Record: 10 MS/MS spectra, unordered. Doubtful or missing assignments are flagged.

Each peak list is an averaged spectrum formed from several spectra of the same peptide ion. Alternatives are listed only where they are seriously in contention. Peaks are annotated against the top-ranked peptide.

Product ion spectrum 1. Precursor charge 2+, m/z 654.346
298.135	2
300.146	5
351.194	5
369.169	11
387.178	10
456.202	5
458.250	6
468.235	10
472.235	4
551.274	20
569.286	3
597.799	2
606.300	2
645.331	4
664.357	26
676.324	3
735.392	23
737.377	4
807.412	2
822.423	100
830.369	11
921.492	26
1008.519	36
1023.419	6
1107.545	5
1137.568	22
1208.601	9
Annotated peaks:
351.194 y(3)+
551.274 y(5)+
664.357 y(6)+
735.392 y(7)+
822.423 y(8)+
921.492 y(9)+
1008.519 y(10)+
1137.568 y(11)+
569.286 y(11)++
1208.601 y(12)+
300.146 b(3)+
387.178 b(4)+
369.169 b(4)-H2O+
468.235 b(5)-H2O+
645.331 precursor-H2O++
Top hit: VAESVSAIEAFGK 99%
Mods: none

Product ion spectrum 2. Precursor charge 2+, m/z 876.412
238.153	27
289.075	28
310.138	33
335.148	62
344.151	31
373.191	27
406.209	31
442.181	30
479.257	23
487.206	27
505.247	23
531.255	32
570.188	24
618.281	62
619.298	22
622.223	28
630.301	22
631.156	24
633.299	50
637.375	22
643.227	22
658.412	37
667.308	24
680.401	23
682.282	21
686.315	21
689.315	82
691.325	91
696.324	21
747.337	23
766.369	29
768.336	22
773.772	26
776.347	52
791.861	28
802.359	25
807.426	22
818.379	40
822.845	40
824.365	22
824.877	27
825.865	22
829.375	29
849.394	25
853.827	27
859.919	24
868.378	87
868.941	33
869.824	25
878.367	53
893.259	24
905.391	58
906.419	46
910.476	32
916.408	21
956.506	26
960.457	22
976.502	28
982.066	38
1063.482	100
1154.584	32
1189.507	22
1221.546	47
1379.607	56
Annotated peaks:
335.148 y(2)+
505.247 y(4)+
633.299 y(6)+
818.379 y(9)+
1063.482 y(12)+
1221.546 y(14)+
1379.607 y(16)+
373.191 b(4)+
531.255 b(6)+
618.281 b(7)+
689.315 b(8)+
776.347 b(9)+
829.375 b(10)-H2O+
916.408 b(11)-H2O+
Top hit: VMAASASASASGAGGAVAC(+57.02)R 99%
Mods: carbamidomethylation on C19

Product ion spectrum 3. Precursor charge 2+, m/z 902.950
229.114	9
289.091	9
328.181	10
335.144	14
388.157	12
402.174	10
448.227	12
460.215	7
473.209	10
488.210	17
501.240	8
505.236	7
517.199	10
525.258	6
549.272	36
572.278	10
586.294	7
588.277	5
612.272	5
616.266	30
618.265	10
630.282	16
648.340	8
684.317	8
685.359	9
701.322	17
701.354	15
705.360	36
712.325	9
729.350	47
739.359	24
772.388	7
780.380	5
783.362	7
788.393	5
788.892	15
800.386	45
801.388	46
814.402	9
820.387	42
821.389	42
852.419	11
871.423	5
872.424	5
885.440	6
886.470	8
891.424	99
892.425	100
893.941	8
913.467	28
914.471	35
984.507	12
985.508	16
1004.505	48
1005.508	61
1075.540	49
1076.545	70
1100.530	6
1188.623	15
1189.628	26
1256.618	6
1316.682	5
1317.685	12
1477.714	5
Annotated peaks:
335.144 y(2)+
448.227 y(3)+
549.272 y(4)+
648.340 y(5)+
705.360 y(6)+
820.387 y(7)+
891.424 y(8)+
1004.505 y(9)+
1075.540 y(10)+
1188.623 y(11)+
1317.685 y(12)+
1477.714 y(13)+
739.359 y(13)++
788.892 y(14)++
229.114 b(2)+
328.181 b(3)+
488.210 b(4)+
801.388 b(7)+
914.471 b(8)+
985.508 b(9)+
1100.530 b(10)+
1256.618 b(12)+
586.294 y(11)-NH3++
780.380 y(14)-NH3++
712.325 b(6)-H2O+
783.362 b(7)-H2O+
460.215 a(4)+
886.470 a(8)+
893.941 precursor-H2O++
821.389 y(7)+ M+1
892.425 y(8)+ M+1
1005.508 y(9)+ M+1
Top hit: VEVC(+57.02)Q(+0.98)LAIADGVTIC(+57.02)R 99%
Mods: carbamidomethylation on C4, deamidation on Q5 and carbamidomethylation on C15

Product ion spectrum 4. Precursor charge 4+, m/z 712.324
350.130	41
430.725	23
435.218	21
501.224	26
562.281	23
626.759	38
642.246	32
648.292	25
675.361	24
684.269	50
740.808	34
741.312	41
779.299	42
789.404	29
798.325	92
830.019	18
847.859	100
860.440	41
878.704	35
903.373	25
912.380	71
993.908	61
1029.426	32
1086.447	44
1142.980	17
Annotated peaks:
642.246 y(4)+
779.299 y(5)+
626.759 y(9)++
684.269 y(10)++
740.808 y(11)++
798.325 y(12)++
847.859 y(13)++
912.380 y(14)++
993.908 y(15)++
1029.426 y(16)++
1086.447 y(17)++
1142.980 y(18)++
878.704 y(21)+++
562.281 b(5)+
675.361 b(6)+
789.404 b(7)+
860.440 b(8)+
903.373 y(14)-H2O++
350.130 int FSD
741.312 y(11)++ M+1
Top hit: VLFSDINAYEVDLDTDEKHC(+57.02)FC(+57.02)R 99%
Mods: carbamidomethylation on C20 and carbamidomethylation on C22

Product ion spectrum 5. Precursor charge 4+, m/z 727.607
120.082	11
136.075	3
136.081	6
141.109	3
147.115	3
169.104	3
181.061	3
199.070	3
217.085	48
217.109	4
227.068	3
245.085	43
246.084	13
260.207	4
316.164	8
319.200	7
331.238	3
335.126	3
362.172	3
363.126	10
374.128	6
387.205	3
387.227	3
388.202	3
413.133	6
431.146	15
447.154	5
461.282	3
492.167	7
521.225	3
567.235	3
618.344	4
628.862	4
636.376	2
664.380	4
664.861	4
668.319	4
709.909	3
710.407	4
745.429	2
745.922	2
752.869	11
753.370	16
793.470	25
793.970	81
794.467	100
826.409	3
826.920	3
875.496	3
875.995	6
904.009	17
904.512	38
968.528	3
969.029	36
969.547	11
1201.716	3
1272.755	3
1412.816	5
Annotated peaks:
147.115 y(1)+
319.200 y(3)+
753.370 y(15)++
826.920 y(16)++
521.225 b(5)+
668.319 b(6)+
136.081 a(1)+
120.082 immonium F
136.075 immonium Y
Top hit: YSAAQFPYTLLFPN(+0.98)TSDKGDNTGVTAK 30% or YSAAQFPYTLLFPNTSDKGDN(+0.98)TGVTAK 25% or anything else 45%

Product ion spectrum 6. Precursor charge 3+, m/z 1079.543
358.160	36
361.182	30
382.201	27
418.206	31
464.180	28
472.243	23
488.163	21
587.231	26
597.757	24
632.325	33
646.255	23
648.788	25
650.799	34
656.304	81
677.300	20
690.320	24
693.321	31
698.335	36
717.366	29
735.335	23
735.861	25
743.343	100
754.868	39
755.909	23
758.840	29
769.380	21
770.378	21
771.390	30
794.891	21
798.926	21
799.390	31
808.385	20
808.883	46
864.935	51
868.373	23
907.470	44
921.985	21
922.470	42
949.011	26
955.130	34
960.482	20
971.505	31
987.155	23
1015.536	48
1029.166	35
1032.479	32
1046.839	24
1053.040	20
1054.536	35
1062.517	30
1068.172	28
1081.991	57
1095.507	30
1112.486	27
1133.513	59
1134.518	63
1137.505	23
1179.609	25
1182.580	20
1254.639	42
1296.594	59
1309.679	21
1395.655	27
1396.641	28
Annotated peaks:
361.182 y(3)+
656.304 y(6)+
769.380 y(7)+
1133.513 y(10)+
1296.594 y(11)+
648.788 y(11)++
1395.655 y(12)+
698.335 y(12)++
754.868 y(13)++
358.160 b(4)+
868.373 b(8)+
808.385 b(15)++
864.935 b(16)++
1137.505 b(11)-H2O+
743.343 b(14)-NH3++
799.390 b(15)-H2O++
1134.518 y(10)+ M+1
1396.641 y(12)+ M+1
Top hit: VGNSNMQHVTSLSFLLLVYSNYLSHADAR 90%
Mods: none

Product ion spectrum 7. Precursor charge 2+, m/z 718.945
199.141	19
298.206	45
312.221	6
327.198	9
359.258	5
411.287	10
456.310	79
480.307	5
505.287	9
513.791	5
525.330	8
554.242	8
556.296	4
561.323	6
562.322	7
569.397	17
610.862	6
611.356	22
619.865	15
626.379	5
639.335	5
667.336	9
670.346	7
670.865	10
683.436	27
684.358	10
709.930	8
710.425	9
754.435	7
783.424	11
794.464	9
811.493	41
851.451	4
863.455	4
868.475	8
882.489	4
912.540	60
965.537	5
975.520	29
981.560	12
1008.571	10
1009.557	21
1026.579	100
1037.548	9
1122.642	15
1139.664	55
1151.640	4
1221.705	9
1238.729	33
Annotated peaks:
359.258 y(3)+
456.310 y(4)+
569.397 y(5)+
683.436 y(6)+
811.493 y(7)+
912.540 y(8)+
1026.579 y(9)+
513.791 y(9)++
1139.664 y(10)+
1238.729 y(11)+
619.865 y(11)++
199.141 b(2)+
298.206 b(3)+
411.287 b(4)+
525.330 b(5)+
626.379 b(6)+
754.435 b(7)+
868.475 b(8)+
981.560 b(9)+
794.464 y(7)-NH3+
1008.571 y(9)-H2O+
1009.557 y(9)-NH3+
505.287 y(9)-NH3++
1122.642 y(10)-NH3+
561.323 y(10)-H2O++
1221.705 y(11)-NH3+
610.862 y(11)-H2O++
611.356 y(11)-NH3++
851.451 b(8)-NH3+
709.930 precursor-H2O++
710.425 precursor-NH3++
312.221 int VVL
327.198 int VLN
Top hit: VVVLNTQNLPLVK 99%
Mods: none

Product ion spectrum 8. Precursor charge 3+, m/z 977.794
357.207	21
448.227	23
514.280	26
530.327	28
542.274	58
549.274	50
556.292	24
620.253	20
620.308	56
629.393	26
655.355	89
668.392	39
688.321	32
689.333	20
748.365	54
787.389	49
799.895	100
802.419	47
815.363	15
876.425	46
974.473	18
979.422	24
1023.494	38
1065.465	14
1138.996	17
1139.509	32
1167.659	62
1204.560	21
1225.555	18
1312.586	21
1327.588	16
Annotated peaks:
448.227 y(4)+
549.274 y(5)+
620.308 y(6)+
748.365 y(7)+
876.425 y(8)+
1023.494 y(9)+
1225.555 y(11)+
1312.586 y(12)+
979.422 y(19)++
1065.465 y(21)++
1138.996 y(22)++
542.274 b(5)+
655.355 b(6)+
802.419 b(7)+
974.473 b(9)+
1204.560 b(11)+
514.280 a(5)+
1139.509 y(22)++ M+1
Top hit: VAEELIFGDTEVTSGASSDFQQATAMAR 90%
Mods: none

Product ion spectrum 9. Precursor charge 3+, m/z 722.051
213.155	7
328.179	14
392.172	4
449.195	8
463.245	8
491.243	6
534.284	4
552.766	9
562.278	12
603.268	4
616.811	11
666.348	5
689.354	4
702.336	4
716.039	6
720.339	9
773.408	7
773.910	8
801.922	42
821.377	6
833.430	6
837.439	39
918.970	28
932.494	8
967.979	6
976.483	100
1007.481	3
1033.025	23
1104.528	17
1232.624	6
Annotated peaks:
821.377 y(7)+
1007.481 y(9)+
1104.528 y(10)+
552.766 y(10)++
1232.624 y(11)+
616.811 y(11)++
666.348 y(12)++
801.922 y(15)++
837.439 y(16)++
918.970 y(17)++
976.483 y(18)++
1033.025 y(19)++
213.155 b(2)+
328.179 b(3)+
491.243 b(4)+
562.278 b(5)+
720.339 b(7)+
833.430 b(8)+
932.494 b(9)+
967.979 y(18)-NH3++
702.336 b(7)-H2O+
463.245 a(4)+
534.284 a(5)+
716.039 precursor-H2O+++
392.172 int LDY
Top hit: VLDYAGTLVKPSVTTDEIDK 99%
Mods: none

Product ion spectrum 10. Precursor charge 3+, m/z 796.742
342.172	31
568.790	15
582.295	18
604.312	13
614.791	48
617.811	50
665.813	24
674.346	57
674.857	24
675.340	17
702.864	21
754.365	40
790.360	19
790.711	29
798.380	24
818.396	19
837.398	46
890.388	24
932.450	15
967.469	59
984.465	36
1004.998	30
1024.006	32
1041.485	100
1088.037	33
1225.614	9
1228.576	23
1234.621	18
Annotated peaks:
674.346 y(6)+
837.398 y(7)+
984.465 y(8)+
1041.485 y(9)+
1225.614 y(11)+
967.469 y(18)++
1024.006 y(19)++
1088.037 y(20)++
342.172 b(3)+
582.295 b(11)++
1234.621 b(12)+
617.811 b(12)++
702.864 b(14)++
675.340 y(6)+ M+1
Top hit: VNQIAALHC(+57.02)GVAIGFYQGDNLK 90%
Mods: carbamidomethylation on C9

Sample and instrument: Sample origin: Zea mays. Acquired with CID fragmentation.